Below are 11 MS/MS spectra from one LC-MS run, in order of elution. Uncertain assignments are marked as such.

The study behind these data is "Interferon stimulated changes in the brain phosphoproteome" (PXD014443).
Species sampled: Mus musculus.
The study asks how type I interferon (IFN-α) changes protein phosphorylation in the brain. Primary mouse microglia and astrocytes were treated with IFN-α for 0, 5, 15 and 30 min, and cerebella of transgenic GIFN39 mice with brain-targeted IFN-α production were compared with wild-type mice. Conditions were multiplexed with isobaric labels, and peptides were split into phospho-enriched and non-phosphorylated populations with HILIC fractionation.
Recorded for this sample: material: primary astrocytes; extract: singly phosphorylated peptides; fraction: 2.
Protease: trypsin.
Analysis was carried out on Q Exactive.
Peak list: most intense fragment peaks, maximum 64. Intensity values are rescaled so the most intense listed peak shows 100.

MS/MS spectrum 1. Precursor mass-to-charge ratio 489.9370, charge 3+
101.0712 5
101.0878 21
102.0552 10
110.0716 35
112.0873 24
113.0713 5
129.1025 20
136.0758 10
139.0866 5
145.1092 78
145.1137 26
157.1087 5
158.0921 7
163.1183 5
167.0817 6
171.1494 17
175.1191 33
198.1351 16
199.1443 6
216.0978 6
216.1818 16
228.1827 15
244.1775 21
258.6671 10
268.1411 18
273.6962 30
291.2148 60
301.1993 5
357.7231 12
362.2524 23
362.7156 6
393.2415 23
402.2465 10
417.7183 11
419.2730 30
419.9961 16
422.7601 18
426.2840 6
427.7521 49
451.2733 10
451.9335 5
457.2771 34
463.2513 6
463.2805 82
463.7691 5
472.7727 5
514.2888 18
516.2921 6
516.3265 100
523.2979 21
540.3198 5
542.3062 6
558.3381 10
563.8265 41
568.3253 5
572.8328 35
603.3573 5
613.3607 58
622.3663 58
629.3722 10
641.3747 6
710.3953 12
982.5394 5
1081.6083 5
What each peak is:
y1 +K[iTRAQ4plex]: 291.2148
y2 +A: 362.2524
y3 +G: 419.2730
y4 +P: 516.3265
y4++: 258.6671
b1 +[iTRAQ4plex]-V: 244.1775
b4 +VTN: 558.3381
b5 +A: 629.3722
b6++ +R: 393.2415
y3-NH3: 402.2465
y8-H3PO4++: 463.7691
y9-H3PO4++: 514.2888
y10-H3PO4++: 563.8265
b3-H2O: 426.2840
b7-H3PO4++: 427.7521
a1: 216.1818
p-H3PO4+++: 457.2771
imm R-NH3: 112.0873
tag ion: 145.1092
Putative IDs: {"[iTRAQ4plex]-VVTNARS[Phospho]PGAK[iTRAQ4plex]": "high, 98%"}
Calculated monoisotopic mass: 1466.7850 Da
Organism: Mus musculus

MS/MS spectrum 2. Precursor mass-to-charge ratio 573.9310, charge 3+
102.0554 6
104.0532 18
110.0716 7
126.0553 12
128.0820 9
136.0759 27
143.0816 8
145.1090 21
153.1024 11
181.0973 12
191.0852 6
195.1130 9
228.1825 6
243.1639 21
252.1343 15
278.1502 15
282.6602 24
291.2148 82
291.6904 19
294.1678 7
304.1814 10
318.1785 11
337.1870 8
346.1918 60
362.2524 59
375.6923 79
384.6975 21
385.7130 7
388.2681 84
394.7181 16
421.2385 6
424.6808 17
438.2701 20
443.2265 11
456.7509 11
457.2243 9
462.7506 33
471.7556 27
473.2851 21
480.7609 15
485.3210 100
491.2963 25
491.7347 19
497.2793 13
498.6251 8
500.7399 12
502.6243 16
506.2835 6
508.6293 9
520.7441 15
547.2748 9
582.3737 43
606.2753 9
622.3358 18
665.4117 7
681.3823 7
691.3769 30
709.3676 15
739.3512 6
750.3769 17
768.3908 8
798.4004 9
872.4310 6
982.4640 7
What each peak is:
y1 +K[iTRAQ4plex]: 291.2148
y2 +A: 362.2524
y3 +E: 491.2963
y4 +M: 622.3358
y5 +S: 709.3676
y6 +Y: 872.4310
b2 +[iTRAQ4plex]-HR: 438.2701
b6++: 424.6808
y3-H2O: 473.2851
y8-H2O++: 520.7441
b2-NH3: 421.2385
b4-H3PO4++: 282.6602
b5-H3PO4++: 318.1785
b6-H3PO4: 750.3769
b6-H3PO4++: 375.6923
b7-H3PO4++: 457.2243
b8-H3PO4++: 500.7399
imm E: 102.0554
imm M: 104.0532
imm H: 110.0716
imm Y: 136.0759
tag ion: 145.1090
Putative IDs: {"[iTRAQ4plex]-HRGS[Phospho]ADYSMEAK[iTRAQ4plex]": "high, 99%"}
Calculated monoisotopic mass: 1718.7691 Da
Organism: Mus musculus

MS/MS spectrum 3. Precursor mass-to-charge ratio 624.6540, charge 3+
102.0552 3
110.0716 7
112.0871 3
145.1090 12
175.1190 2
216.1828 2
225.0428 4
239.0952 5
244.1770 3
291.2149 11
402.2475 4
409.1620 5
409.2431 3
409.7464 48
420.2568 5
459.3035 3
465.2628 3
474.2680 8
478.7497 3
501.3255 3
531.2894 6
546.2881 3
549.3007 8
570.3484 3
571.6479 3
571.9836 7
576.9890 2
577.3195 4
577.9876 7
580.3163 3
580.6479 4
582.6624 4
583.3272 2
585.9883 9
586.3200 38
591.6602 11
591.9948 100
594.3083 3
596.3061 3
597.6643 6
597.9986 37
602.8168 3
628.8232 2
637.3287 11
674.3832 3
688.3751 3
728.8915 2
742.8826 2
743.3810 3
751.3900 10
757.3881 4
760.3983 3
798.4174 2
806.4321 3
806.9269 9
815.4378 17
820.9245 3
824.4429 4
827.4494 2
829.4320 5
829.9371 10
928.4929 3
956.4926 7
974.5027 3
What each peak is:
y1 +K[iTRAQ4plex]: 291.2149
y2 +E: 420.2568
y3 +E: 549.3007
y5++ +LR: 409.7464
y6++ +E: 474.2680
y8++ +QE: 602.8168
b1 +[iTRAQ4plex]-V: 244.1770
b3 +TR: 501.3255
y2-H2O: 402.2475
y3-H2O: 531.2894
y4-NH3: 688.3751
y6-H2O++: 465.2628
y8-NH3++: 594.3083
y9-H3PO4++: 637.3287
b4-H3PO4: 570.3484
b6-H3PO4: 827.4494
b7-H3PO4: 956.4926
b7-H3PO4++: 478.7497
a1: 216.1828
p-H3PO4+++: 591.9948
imm E: 102.0552
imm R-NH3: 112.0871
tag ion: 145.1090
Putative IDs: {"[iTRAQ4plex]-VTRS[Phospho]QEELREEK[iTRAQ4plex]": "high, 98%"}
Calculated monoisotopic mass: 1870.9393 Da
Organism: Mus musculus

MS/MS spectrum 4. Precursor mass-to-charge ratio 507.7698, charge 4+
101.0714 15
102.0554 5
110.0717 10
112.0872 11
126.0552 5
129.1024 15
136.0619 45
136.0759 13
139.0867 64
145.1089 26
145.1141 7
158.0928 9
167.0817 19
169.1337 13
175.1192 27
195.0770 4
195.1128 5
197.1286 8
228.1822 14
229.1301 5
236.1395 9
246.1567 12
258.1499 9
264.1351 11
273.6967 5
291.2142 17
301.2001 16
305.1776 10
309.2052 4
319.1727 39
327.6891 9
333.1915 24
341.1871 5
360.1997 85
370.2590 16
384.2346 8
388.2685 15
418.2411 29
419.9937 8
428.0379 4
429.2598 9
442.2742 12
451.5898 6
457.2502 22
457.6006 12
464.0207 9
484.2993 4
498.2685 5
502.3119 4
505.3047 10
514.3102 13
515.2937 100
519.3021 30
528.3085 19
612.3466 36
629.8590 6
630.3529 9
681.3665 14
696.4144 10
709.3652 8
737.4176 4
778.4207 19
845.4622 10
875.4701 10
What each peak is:
y1 +R: 175.1192
y3 +SG: 319.1727
y4 +V: 418.2411
y5 +P: 515.2937
y5++: 258.1499
y6 +P: 612.3466
b1 +[iTRAQ4plex]-T: 246.1567
b2 +N: 360.1997
b3 +P: 457.2502
b7++: 528.3085
y1-NH3: 158.0928
y5-NH3: 498.2685
y7-H3PO4: 681.3665
y7-H3PO4++: 341.1871
y8-H3PO4: 778.4207
y9-H3PO4: 875.4701
y13-H3PO4++: 737.4176
b7-H2O++: 519.3021
a3: 429.2598
int(PV-CO): 169.1337
int(PP): 195.1128
int(PV): 197.1286
int(K[iTRAQ4plex]P): 370.2590
int(TQK[iTRAQ4plex]-H2O): 484.2993
int(TQK[iTRAQ4plex]): 502.3119
int(PPTQK[iTRAQ4plex]): 696.4144
imm Q: 101.0714
imm R-NH3: 112.0872
tag ion: 145.1089
Putative IDs: {"[iTRAQ4plex]-TNPPTQK[iTRAQ4plex]PPS[Phospho]PPVSGR": "high, 99%"}
Calculated monoisotopic mass: 2027.0445 Da

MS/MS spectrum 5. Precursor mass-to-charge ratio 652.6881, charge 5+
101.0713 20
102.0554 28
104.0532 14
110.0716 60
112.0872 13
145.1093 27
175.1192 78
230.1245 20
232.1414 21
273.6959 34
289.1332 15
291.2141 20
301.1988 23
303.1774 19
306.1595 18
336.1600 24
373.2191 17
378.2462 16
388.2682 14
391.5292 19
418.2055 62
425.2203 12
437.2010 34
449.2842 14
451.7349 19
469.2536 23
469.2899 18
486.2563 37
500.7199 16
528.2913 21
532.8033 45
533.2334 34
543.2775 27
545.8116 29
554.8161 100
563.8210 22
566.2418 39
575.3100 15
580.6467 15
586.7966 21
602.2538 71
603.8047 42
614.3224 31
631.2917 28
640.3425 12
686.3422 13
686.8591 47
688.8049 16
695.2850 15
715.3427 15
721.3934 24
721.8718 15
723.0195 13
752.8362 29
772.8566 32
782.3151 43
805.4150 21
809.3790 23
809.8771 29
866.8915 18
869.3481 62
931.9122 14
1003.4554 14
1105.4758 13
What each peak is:
y1 +R: 175.1192
y2 +M: 306.1595
y3 +M: 437.2010
y4 +E: 566.2418
y5 +E: 695.2850
y6 +S: 782.3151
y7 +S: 869.3481
y9 +HV: 1105.4758
y10++ +R: 631.2917
y11++ +D: 688.8049
y12++ +Q: 752.8362
y13++ +L: 809.3790
y14++ +D: 866.8915
b2 +[iTRAQ4plex]-GT: 303.1774
b3 +D: 418.2055
b4 +D: 533.2334
y2-NH3: 289.1332
b5-H3PO4: 602.2538
b7-H3PO4++: 486.2563
b8-H3PO4++: 543.2775
b9-H3PO4++: 586.7966
b11-H3PO4++: 715.3427
b12-H3PO4++: 772.8566
imm Q: 101.0713
imm E: 102.0554
imm M: 104.0532
imm H: 110.0716
imm R-NH3: 112.0872
tag ion: 145.1093
y13++ 13C: 809.8771
Putative IDs: {"[iTRAQ4plex]-GTDDS[Phospho]PK[iTRAQ4plex]NSQEDLQDRHVSSEEMMR": "high, 98%"}
Calculated monoisotopic mass: 3258.4162 Da

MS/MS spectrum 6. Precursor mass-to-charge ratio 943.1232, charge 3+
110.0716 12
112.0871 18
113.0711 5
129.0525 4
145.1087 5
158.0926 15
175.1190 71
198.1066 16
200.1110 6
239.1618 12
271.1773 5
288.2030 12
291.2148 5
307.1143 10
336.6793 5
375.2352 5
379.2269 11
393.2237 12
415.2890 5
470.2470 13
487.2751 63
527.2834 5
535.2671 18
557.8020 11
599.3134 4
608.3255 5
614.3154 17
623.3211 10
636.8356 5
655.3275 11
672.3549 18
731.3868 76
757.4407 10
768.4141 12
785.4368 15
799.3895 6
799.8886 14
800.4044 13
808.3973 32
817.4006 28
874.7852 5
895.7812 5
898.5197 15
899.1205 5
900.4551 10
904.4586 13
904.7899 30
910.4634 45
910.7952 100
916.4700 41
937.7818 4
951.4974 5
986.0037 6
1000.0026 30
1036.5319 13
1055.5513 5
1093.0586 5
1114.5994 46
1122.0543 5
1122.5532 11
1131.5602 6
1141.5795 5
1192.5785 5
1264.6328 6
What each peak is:
y1 +R: 175.1190
y2 +L: 288.2030
y3 +S: 375.2352
y4 +C[Carbamidomethyl]: 535.2671
y6 +PV: 731.3868
b3 +[iTRAQ4plex]-RAD: 487.2751
b5 +AN: 672.3549
b5++: 336.6793
b6 +L: 785.4368
b6++: 393.2237
b7 +L: 898.5197
b9 +TD: 1114.5994
b9++: 557.8020
b10++ +T: 608.3255
b11++ +G: 636.8356
y1-NH3: 158.0926
y2-NH3: 271.1773
y7-H3PO4: 800.4044
y9-H3PO4++: 527.2834
y11-H3PO4++: 614.3154
y15-H3PO4++: 808.3973
y21-H3PO4++: 1122.0543
b3-NH3: 470.2470
b5-NH3: 655.3275
b6-NH3: 768.4141
b18-H3PO4++: 1000.0026
a6: 757.4407
p-H3PO4+++: 910.4634
imm R-NH3: 112.0871
tag ion: 145.1087
p-H3PO4+++ 13C: 910.7952
y21-H3PO4++ 13C: 1122.5532
Putative IDs: {"[iTRAQ4plex]-RADANLLTDTGTESSPRS[Phospho]PVC[Carbamidomethyl]SLR": "fairly high, 90%"}
Calculated monoisotopic mass: 2826.3453 Da
Organism: Mus musculus

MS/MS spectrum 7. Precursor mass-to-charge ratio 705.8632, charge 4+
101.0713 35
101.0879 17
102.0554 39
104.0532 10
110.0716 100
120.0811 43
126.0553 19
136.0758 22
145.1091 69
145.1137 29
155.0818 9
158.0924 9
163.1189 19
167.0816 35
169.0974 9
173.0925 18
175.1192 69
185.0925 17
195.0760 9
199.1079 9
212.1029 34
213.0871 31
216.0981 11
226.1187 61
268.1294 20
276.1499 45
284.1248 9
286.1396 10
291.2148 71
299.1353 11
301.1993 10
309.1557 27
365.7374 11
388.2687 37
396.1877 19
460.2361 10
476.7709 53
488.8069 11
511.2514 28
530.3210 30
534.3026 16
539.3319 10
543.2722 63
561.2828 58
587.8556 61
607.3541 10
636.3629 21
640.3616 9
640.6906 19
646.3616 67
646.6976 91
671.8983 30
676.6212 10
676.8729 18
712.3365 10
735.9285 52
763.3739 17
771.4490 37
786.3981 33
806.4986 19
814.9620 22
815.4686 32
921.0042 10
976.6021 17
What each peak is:
y1 +K[iTRAQ4plex]: 291.2148
y3 +NE: 534.3026
y4 +K[iTRAQ4plex]: 806.4986
y6 +GI: 976.6021
y6++: 488.8069
y7++ +T: 539.3319
y8++ +P: 587.8556
b1 +[iTRAQ4plex]-M: 276.1499
b3 +PS: 460.2361
b4 +T: 561.2828
b6 +PQ: 786.3981
y7-H2O++: 530.3210
y10-H3PO4++: 671.8983
y12-H3PO4++: 735.9285
y13-H3PO4++: 771.4490
y14-H3PO4++: 814.9620
b4-H2O: 543.2722
int(SAG): 216.0981
int(PST-H2O): 268.1294
int(PST): 286.1396
int(PNS): 299.1353
int(PPN): 309.1557
int(PPNS): 396.1877
int(PSTPQ): 511.2514
imm Q: 101.0713
imm E: 102.0554
imm M: 104.0532
tag ion: 145.1091
y14-H3PO4++ 13C: 815.4686
Putative IDs: {"[iTRAQ4plex]-MPSTPQPPNSAGAVS[Phospho]PTGIK[iTRAQ4plex]NEK[iTRAQ4plex]": "high, 98%"}
Calculated monoisotopic mass: 2819.4254 Da
Organism: Mus musculus

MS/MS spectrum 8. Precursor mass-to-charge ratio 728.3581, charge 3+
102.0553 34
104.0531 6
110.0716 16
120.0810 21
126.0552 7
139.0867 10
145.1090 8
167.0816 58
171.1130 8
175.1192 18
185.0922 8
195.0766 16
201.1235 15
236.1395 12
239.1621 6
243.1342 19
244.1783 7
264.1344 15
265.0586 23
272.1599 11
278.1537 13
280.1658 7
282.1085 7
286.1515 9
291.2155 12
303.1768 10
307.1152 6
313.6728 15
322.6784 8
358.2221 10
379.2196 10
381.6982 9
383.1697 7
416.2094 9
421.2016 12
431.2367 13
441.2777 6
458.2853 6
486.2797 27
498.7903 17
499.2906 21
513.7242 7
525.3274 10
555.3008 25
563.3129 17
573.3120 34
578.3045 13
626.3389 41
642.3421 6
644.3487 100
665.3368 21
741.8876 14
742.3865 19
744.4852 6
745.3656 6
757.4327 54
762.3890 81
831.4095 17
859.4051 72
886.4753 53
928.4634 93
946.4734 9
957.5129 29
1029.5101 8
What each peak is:
y1 +R: 175.1192
y2 +Q: 303.1768
y3 +Q: 431.2367
y4 +F: 578.3045
y5 +S: 665.3368
y6 +P: 762.3890
y6++: 381.6982
y8++ +PS[Phospho]: 513.7242
b1 +[iTRAQ4plex]-V: 244.1783
b2 +N: 358.2221
b3 +Q: 486.2797
b4 +S: 573.3120
b5 +A: 644.3487
b6 +L: 757.4327
b7 +E: 886.4753
b8 +A: 957.5129
y2-NH3: 286.1515
y6-NH3: 745.3656
y7-H3PO4: 831.4095
y7-H3PO4++: 416.2094
y8-H3PO4: 928.4634
y9-H3PO4: 1029.5101
b4-H2O: 555.3008
b5-H2O: 626.3389
a3: 458.2853
int(PS-H2O): 167.0816
int(AV): 171.1130
int(PS): 185.0922
int(VT): 201.1235
int(LE): 243.1342
int(PS[Phospho]): 265.0586
int(SAL): 272.1599
imm E: 102.0553
imm F: 120.0810
tag ion: 145.1090
Putative IDs: {"[iTRAQ4plex]-VNQSALEAVTPS[Phospho]PSFQQR": "fairly high, 95%"}
Calculated monoisotopic mass: 2182.0541 Da
Organism: Mus musculus

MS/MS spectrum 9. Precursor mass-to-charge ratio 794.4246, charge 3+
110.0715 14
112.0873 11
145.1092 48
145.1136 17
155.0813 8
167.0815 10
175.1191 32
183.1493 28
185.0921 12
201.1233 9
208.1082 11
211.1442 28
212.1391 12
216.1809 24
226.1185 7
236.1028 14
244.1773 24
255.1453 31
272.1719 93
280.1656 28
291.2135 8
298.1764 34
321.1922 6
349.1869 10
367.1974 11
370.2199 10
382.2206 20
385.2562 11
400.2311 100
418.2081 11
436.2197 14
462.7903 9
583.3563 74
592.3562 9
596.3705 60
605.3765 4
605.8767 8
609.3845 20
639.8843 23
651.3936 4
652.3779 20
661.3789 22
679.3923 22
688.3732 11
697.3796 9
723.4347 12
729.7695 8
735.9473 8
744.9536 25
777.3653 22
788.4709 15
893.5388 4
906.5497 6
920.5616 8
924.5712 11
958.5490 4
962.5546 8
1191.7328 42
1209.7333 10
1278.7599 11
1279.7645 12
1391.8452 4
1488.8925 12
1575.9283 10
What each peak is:
y1 +R: 175.1191
y2 +P: 272.1719
y3 +I: 385.2562
y5 +PT: 583.3563
b1 +[iTRAQ4plex]-V: 244.1773
y2-NH3: 255.1453
y6-H3PO4: 652.3779
y7-H3PO4: 924.5712
y7-H3PO4++: 462.7903
y10-H3PO4: 1191.7328
y10-H3PO4++: 596.3705
y11-H3PO4: 1278.7599
y11-H3PO4++: 639.8843
y12-H3PO4: 1391.8452
y13-H3PO4: 1488.8925
y13-H3PO4++: 744.9536
y14-H3PO4: 1575.9283
y14-H3PO4++: 788.4709
y16-H3PO4++: 893.5388
b3-H3PO4: 400.2311
b6-H2O: 777.3653
a1: 216.1809
int(PG): 155.0813
int(SP-H2O): 167.0815
int(PL-CO): 183.1493
int(SP): 185.0921
int(LS): 201.1233
int(PL): 211.1442
int(PLS-H2O): 280.1656
int(PLS): 298.1764
imm R-NH3: 112.0873
tag ion: 145.1092
y11-H3PO4 13C: 1279.7645
Putative IDs: {"[iTRAQ4plex]-VSS[Phospho]PLSPLSPGIK[iTRAQ4plex]S[Phospho]PTIPR": "fairly high, 90%", "[iTRAQ4plex]-VS[Phospho]SPLSPLSPGIK[iTRAQ4plex]S[Phospho]PTIPR": "very low, 5%"}
Positional isomers that this scan does not fully resolve.
Calculated monoisotopic mass: 2380.2412 Da
Organism: Mus musculus

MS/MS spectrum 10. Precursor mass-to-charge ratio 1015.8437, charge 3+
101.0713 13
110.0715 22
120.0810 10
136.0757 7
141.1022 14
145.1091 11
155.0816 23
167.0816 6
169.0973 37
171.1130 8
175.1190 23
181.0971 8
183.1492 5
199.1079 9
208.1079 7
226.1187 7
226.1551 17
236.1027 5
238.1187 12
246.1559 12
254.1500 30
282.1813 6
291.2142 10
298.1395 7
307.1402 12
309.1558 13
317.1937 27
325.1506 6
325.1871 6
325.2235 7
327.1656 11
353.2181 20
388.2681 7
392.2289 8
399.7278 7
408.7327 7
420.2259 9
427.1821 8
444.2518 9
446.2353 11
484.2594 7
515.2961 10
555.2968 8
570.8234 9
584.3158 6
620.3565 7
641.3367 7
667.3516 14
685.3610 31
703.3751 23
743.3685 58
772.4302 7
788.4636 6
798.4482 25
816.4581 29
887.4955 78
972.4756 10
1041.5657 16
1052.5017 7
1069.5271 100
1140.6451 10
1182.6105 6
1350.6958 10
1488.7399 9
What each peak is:
y1 +R: 175.1190
y4 +EAA: 446.2353
y7 +PAE: 743.3685
y9 +TQ: 972.4756
y10 +P: 1069.5271
y11 +L: 1182.6105
y13 +PA: 1350.6958
b1 +[iTRAQ4plex]-T: 246.1559
b2 +A: 317.1937
b4 +PT: 515.2961
b6 +ST: 703.3751
b7 +I: 816.4581
b8 +A: 887.4955
b10 +PG: 1041.5657
b11 +V: 1140.6451
y10-NH3: 1052.5017
b5-H2O: 584.3158
b6-H2O: 685.3610
b7-H2O: 798.4482
a7: 788.4636
int(AP-CO): 141.1022
int(PG): 155.0816
int(AP): 169.0973
int(PT-CO): 171.1130
int(PT-H2O): 181.0971
int(PT): 199.1079
int(QP): 226.1187
int(PGV): 254.1500
int(IAP): 282.1813
int(PAE): 298.1395
int(PTQ-H2O): 309.1558
int(APGV): 325.1871
int(PTQ): 327.1656
int(PGVV): 353.2181
int(PAEE): 427.1821
int(PGVVM): 484.2594
int(PGVVMA): 555.2968
imm Q: 101.0713
tag ion: 145.1091
Putative IDs: {"[iTRAQ4plex]-TAPTSTIAPGVVMASS[Phospho]PALPTQPAEEAAR": "medium, 75%", "[iTRAQ4plex]-TAPTSTIAPGVVMAS[Phospho]SPALPTQPAEEAAR": "very low, 20%"}
Positional isomers that this scan does not fully resolve.

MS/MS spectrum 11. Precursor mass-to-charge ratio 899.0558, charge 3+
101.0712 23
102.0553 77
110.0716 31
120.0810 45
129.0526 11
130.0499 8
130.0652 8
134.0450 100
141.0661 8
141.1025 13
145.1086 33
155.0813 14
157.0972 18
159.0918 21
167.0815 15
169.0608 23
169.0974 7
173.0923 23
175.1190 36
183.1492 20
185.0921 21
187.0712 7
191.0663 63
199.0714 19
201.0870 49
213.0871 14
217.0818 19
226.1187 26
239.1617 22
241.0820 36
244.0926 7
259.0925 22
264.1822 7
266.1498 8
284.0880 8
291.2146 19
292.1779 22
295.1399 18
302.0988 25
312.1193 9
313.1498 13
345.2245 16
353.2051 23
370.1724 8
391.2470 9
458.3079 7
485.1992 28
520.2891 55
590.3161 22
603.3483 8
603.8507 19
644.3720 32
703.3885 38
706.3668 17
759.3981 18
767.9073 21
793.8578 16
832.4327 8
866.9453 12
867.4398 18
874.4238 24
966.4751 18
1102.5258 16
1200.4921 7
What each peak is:
y1 +D: 134.0450
y2 +G: 191.0663
b1 +[iTRAQ4plex]-F: 292.1779
b2 +V: 391.2470
b3 +E: 520.2891
b4 +W: 706.3668
b7++ +LK[iTRAQ4plex]N: 603.3483
b9++ +AE: 703.3885
b10++ +E: 767.9073
b11++ +E: 832.4327
y3-H2O: 302.0988
b10-NH3++: 759.3981
b12-H3PO4++: 866.9453
a1: 264.1822
imm E: 102.0553
imm F: 120.0810
imm W: 159.0918
tag ion: 145.1086
b12-H3PO4++ 13C: 867.4398
Putative IDs: {"[iTRAQ4plex]-FVEWLK[iTRAQ4plex]NAEEES[Phospho]ESEAEEGD": "fairly high, 85%", "[iTRAQ4plex]-FVEWLK[iTRAQ4plex]NAEEESES[Phospho]EAEEGD": "very low, 10%"}
Positional isomers that this scan does not fully resolve.
Calculated monoisotopic mass: 2694.1466 Da
Organism: Mus musculus